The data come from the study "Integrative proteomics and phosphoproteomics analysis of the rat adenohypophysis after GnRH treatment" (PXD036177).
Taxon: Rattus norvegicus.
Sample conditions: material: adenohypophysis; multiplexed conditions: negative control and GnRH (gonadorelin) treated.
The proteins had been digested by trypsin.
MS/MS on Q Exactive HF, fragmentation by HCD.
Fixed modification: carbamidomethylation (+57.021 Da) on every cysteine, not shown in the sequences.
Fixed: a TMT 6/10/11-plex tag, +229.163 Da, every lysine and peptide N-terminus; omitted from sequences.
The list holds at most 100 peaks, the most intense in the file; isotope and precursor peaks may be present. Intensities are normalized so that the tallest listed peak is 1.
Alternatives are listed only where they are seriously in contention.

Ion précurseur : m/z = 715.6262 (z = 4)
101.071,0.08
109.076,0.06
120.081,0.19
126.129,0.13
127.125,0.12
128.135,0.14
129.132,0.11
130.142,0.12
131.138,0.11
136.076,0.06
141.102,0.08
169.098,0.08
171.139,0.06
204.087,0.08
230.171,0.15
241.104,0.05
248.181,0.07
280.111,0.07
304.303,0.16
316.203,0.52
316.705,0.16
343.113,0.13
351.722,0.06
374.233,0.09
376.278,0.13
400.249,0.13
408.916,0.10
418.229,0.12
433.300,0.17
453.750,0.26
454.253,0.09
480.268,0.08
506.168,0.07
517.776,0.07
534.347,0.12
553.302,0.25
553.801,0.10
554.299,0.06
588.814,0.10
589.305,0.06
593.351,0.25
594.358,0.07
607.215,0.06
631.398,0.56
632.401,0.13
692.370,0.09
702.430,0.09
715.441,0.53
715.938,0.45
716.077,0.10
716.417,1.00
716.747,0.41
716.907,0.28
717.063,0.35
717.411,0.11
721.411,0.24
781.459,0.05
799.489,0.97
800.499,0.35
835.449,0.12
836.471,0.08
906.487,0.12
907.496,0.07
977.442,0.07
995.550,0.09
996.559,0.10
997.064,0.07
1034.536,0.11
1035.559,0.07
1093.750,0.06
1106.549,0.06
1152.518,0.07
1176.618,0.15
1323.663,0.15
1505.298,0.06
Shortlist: {"YSIQNAQAAFCFSETIPAPTGK": "99%"}
Error: +2.7 ppm; Explained intensity: 48%; Cleavages seen: 13 of 21; Protein: Somatotropin (Gh1, P01244); Species: Rattus norvegicus; Residues whose order the peaks leave open: Y1-S2, F10-I16
Peaks accounted for: 799.489 (y6), 631.398 (y4), 316.203 (y4^2), 800.499 (y6+i), 593.351 (b3), 721.411 (b4), 120.081 (imm F), 433.300 (y2), 316.705 (y4^2+i), 1176.618 (b9), 230.171 (tag ion), 128.135 (reporter), 376.278 (y1), 400.249 (y6^2), 632.401 (y4+i), 126.129 (reporter), 127.125 (reporter), 835.449 (b5), 534.347 (y3), 130.142 (reporter), 906.487 (b6), 129.132 (reporter), 131.138 (reporter), 1034.536 (b7), 702.430 (y5), 141.102 (int PA-CO), 101.071 (imm Q), 480.268 (b2), 169.098 (int PA), 907.496 (b6+i), 594.358 (b3+i), 351.722 (y5^2), 136.076 (imm Y)